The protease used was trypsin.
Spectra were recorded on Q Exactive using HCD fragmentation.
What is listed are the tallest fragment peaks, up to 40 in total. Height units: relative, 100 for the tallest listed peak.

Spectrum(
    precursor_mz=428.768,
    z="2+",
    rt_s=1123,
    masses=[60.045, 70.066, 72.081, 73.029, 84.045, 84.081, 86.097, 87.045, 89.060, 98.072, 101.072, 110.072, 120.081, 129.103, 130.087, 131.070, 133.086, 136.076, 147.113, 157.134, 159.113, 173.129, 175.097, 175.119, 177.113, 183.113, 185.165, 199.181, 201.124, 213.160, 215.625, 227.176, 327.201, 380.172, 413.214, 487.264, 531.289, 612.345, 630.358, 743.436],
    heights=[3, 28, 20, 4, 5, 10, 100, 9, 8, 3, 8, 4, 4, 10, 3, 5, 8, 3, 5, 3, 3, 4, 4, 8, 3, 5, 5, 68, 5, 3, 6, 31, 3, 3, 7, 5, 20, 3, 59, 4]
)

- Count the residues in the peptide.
  A total of 8 residues.

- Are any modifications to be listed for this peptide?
  None.

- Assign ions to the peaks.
  y1 +R 175.119, y4++ +PAS 215.625, y5 +T 531.289, y6 +V 630.358, y7 +I 743.436, b2 +LI 227.176, y4-NH3 413.214, y6-H2O 612.345, a2 199.181, int(VT-CO) 173.129, int(VT-H2O) 183.113, int(IV-CO) 185.165, int(VT) 201.124, int(IV) 213.160, S immonium 60.045, P immonium 70.066, V immonium 72.081, L/I immonium 86.097

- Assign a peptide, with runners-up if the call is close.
  * LIVTPASR - very high

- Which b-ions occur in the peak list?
  b2.

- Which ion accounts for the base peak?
  m/z 86.097 represents L/I immonium, namely the immonium ion of leucine or isoleucine.